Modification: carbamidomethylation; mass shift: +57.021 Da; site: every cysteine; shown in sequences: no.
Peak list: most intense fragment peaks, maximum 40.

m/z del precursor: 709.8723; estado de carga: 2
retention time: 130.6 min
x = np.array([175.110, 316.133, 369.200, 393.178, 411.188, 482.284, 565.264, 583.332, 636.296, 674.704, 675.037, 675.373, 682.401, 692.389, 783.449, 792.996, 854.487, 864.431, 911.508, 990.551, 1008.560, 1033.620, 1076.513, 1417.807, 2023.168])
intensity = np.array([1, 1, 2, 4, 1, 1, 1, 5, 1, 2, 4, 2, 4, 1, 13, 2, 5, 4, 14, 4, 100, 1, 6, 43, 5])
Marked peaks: y3 (369.200), b4-H2O (393.178), b4 (411.188), y4 (482.284), b6 (565.264), y5 (583.332), b7 (636.296), y6 (682.401), y7 (783.449), y8 (854.487), y9 (911.508), y10-H2O (990.551), y10 (1008.560)
Candidate peptides:
- (-17.03)-QPTTPGATVTIHGR - confident
Calculated monoisotopic mass: 1417.7314 Da; Backbone bonds with an ion: 8 of 13; Residues whose order the peaks leave open: Q1-T4, H12-R14

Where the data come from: Species: Physcomitrium patens. The digesting enzyme was trypsin. These spectra were measured on LTQ Orbitrap Velos.